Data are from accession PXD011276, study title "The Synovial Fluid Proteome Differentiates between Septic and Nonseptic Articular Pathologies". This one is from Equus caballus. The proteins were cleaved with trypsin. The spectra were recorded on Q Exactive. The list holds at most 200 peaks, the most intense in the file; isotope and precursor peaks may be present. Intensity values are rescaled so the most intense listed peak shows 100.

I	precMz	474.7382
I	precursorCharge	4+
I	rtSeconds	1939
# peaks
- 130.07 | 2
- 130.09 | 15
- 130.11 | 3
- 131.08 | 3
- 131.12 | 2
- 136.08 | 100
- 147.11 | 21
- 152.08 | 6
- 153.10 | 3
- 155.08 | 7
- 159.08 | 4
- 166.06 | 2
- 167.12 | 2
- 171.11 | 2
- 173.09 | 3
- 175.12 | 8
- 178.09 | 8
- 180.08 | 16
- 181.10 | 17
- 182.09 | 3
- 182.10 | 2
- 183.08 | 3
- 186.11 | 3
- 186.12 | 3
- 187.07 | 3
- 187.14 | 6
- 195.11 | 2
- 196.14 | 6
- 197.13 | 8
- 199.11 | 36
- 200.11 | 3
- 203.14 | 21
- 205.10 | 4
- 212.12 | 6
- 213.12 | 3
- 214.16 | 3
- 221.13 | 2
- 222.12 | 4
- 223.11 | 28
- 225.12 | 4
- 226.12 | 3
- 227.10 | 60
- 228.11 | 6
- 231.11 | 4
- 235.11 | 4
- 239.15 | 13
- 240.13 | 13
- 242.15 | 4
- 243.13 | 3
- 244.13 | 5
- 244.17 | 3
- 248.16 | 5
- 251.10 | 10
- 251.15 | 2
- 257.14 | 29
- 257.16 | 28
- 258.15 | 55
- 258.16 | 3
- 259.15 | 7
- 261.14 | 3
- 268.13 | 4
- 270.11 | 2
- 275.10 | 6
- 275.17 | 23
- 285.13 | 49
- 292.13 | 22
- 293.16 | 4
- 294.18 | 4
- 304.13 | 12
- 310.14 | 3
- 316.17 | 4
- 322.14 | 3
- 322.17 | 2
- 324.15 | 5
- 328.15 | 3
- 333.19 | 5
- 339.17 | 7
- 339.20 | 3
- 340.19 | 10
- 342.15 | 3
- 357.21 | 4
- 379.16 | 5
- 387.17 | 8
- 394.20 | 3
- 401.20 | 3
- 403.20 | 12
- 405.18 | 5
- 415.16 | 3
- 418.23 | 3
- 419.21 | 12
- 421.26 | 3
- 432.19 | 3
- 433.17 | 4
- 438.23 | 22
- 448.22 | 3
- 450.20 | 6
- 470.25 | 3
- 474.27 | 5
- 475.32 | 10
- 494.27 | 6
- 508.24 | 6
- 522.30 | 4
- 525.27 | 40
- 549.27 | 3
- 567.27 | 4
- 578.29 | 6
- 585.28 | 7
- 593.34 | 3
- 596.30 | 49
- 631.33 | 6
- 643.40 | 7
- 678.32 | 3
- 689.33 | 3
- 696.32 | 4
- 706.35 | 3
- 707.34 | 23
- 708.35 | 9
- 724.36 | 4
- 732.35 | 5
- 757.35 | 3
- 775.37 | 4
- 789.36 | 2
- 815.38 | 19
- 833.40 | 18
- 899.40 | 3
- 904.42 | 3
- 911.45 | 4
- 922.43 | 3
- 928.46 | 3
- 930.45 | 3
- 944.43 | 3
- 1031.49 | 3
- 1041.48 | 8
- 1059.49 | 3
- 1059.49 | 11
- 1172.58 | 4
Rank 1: HFGKDFTPELQASYQK - firm
Theoretical neutral mass: 1894.9214 Da
Precursor error: +1.2 ppm
Backbone bonds with an ion: 14 of 15
Organism: Equus caballus
Neutral mass: 1894.924 Da
Fragment annotation: 130.09: y1-NH3 | 131.08: internal AS-CO | 136.08: Imm-Y | 147.11: y1 | 159.08: internal AS | 171.11: internal TP-CO | 181.10: internal TP-H2O | 182.10: internal TP-H2O+i | 186.12: internal GK | 199.11: internal TP | 200.11: internal TP+i | 205.10: internal FG | 214.16: internal LQ-CO | 223.11: internal SY-CO | 225.12: internal EL-H2O | 227.10: internal PE | 228.11: internal PE+i | 242.15: internal LQ | 243.13: internal EL | 244.13: internal KD | 251.10: internal SY | 257.14: a2 | 257.16: y2-H2O | 258.15: y2-NH3 | 258.16: y2-H2O+i | 259.15: y2-NH3+i | 275.17: y2 | 285.13: b2 | 292.13: internal YQ | 304.13: internal ASY-H2O | 310.14: internal TPE-H2O | 322.14: internal ASY | 322.17: internal PEL-H2O | 324.15: b3-H2O | 328.15: internal TPE | 333.19: internal FGK | 340.19: internal PEL | 342.15: b3 | 379.16: internal SYQ | 438.23: y3 | 448.22: internal FGKD | 450.20: internal QASY | 470.25: b4 | 508.24: y4-NH3 | 525.27: y4 | 567.27: b5-H2O | 578.29: y5-H2O | 585.28: b5 | 596.30: y5 | 706.35: y6-H2O | 707.34: y6-NH3 | 708.35: y6-NH3+i | 724.36: y6 | 732.35: b6 | 815.38: b7-H2O | 833.40: b7 | 930.45: b8 | 1031.49: a9 | 1041.48: b9-H2O | 1059.49: b9 | 1172.58: b10